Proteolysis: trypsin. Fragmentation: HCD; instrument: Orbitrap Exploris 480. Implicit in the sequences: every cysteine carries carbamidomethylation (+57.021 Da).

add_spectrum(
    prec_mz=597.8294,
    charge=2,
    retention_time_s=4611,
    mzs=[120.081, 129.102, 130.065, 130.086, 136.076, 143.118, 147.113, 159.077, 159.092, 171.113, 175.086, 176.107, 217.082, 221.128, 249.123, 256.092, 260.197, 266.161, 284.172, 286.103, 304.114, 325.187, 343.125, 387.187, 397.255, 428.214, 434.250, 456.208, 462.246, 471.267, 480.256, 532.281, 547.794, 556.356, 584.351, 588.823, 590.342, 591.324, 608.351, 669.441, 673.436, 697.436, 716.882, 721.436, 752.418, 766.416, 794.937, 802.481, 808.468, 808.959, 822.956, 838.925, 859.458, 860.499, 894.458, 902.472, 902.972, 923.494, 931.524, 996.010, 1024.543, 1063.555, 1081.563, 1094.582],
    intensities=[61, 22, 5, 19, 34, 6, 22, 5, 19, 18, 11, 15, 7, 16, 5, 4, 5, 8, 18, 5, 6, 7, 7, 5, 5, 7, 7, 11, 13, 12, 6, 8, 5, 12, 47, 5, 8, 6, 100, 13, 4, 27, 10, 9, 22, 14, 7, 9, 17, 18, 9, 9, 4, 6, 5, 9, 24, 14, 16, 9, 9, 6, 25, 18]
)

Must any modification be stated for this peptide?
The answer is no.

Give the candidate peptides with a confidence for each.
IGTDSIPNLHK
Conf.: firm, 99%

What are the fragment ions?
y1: 147.113
y2: 284.172
y3: 397.255
y5: 608.351
y6: 721.436
y7: 808.468
y8: 923.494
y8^2+: 462.246
y9: 1024.543
y10: 1081.563
b2: 171.113
b4: 387.187
y1-H2O: 129.102
y1-NH3: 130.086
y2-H2O: 266.161
y5-NH3: 591.324
y10-H2O: 1063.555
y10-H2O^2+: 532.281
b5-H2O: 456.208
b9-NH3: 894.458
a2: 143.118
prec-H2O^2+: 588.823
TDS-H2O internal: 286.103
TDS internal: 304.114
IPN internal: 325.187